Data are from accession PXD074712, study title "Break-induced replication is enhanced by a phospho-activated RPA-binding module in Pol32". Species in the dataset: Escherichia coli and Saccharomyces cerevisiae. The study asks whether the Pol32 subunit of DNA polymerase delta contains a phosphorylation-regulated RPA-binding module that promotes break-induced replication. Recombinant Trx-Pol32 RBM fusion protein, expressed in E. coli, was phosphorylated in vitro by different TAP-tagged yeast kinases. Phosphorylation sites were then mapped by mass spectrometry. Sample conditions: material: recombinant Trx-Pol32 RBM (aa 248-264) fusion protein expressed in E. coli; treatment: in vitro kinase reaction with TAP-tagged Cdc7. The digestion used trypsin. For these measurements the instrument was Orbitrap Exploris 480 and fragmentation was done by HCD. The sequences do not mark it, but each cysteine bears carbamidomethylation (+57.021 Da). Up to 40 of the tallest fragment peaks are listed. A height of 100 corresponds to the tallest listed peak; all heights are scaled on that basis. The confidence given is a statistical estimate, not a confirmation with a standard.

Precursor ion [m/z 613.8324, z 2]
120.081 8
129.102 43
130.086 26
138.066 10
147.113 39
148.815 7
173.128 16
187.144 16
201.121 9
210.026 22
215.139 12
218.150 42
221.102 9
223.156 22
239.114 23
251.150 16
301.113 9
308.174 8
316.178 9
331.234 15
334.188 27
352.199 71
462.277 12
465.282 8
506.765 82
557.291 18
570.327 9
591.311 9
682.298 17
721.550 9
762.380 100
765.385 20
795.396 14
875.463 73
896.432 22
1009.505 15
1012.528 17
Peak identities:
- y1-18, 129.102
- y1-17, 130.086
- y1, 147.113
- a2, 187.144
- y2-17, 201.121
- b2, 215.139
- y2, 218.150
- int. TH-18, 221.102
- int. HI-28, 223.156
- int. TH, 239.114
- int. HI, 251.150
- int. GNE, 301.113
- int. HIG, 308.174
- y3, 331.234
- b3-18, 334.188
- b3, 352.199
- y4, 462.277
- b4, 465.282
- y9(2+), 506.765
- y10(2+), 557.291
- y5, 591.311
- y7, 762.380
- b7, 765.385
- y8, 875.463
- b8, 896.432
- b9, 1009.505
- y9, 1012.528
Call: LTHIGNEMLAK
Confidence: 99%
Other candidates: none in contention
Modified residues: none
Calculated monoisotopic mass: 1225.6489 Da
Cleavages seen: 9 of 10
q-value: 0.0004
Protein match: PTS system galactitol-specific EIIA component (gatA, P69814)
Species: Escherichia coli
Stretches of unproven order: G5-N6